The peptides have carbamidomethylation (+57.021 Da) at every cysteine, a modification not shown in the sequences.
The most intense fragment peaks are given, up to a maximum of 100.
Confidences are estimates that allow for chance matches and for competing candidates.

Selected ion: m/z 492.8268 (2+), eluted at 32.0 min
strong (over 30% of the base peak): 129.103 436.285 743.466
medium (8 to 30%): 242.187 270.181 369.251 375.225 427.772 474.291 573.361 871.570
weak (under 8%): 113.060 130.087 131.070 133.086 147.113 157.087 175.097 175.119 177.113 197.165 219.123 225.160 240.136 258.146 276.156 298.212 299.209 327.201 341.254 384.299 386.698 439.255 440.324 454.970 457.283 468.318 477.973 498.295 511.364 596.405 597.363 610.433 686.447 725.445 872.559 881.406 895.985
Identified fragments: 129.103 (y1-H2O) | 743.466 (y7) | 436.285 (y8 2+) | 369.251 (int GIVV) | 871.570 (y8) | 375.225 (y3) | 474.291 (y4) | 242.187 (b2) | 573.361 (y5) | 270.181 (int GIV) | 427.772 (y8-NH3 2+) | 276.156 (y2) | 147.113 (y1) | 258.146 (y2-H2O) | 225.160 (b2-NH3) | 130.087 (y1-NH3) | 686.447 (y6) | 610.433 (b6) | 511.364 (b5) | 298.212 (int VVV) | 299.209 (b3)
Proposed sequence: LKGIVVVEK (confidence 0.99)
Modified residues: none
Formula: C46H85N11O12
Intensity explained: 85%
Cleavages seen: 8 of 8
Source protein: Fanconi anemia core complex-associated protein 24 (FAAP24, Q9BTP7)
Organism: Homo sapiens
Order not shown by the fragments: none

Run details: The sample comes from Homo sapiens. Spectra were acquired by HCD fragmentation.